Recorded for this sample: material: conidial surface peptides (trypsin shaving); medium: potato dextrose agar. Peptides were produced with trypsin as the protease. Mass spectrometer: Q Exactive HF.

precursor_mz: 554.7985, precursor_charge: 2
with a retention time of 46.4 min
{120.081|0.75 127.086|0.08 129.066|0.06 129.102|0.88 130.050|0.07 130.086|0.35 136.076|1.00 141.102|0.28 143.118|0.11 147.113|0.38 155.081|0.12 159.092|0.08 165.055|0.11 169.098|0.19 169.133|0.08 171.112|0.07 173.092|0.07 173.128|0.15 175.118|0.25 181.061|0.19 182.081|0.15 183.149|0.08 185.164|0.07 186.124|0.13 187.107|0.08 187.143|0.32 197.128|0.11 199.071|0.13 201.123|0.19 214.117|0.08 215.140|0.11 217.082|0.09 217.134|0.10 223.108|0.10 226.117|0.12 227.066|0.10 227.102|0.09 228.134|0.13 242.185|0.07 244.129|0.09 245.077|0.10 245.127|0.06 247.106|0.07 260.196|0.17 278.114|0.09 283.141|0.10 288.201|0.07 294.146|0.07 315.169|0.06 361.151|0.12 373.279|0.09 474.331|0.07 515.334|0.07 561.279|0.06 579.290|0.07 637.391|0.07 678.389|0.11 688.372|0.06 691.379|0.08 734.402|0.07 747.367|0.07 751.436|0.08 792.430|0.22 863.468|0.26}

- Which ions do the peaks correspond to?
  y(1) +K 147.113, y(2) +I 260.196, y(3) +L 373.279, y(4) +T 474.331, y(5) +Y 637.391, y(6) +N 751.436, b(2) +ED 245.077, y(1)-H2O 129.102, y(1)-NH3 130.086, y(2)-H2O 242.185, y(6)-NH3 734.402, b(2)-H2O 227.066, a(2) 217.082, immonium Y 136.076

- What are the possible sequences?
  EDLNYTLIK
Chance of being right: 99%

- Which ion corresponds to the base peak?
  The identity of the m/z 136.076 peak is immonium Y: the immonium ion of tyrosine.

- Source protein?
  Polyadenylate-binding protein, cytoplasmic and nuclear (pab1, Q4WK03, Aspergillus fumigatus), residues 111 to 119; number of other genes with the same peptide: 5.

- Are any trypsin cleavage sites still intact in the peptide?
  It has none.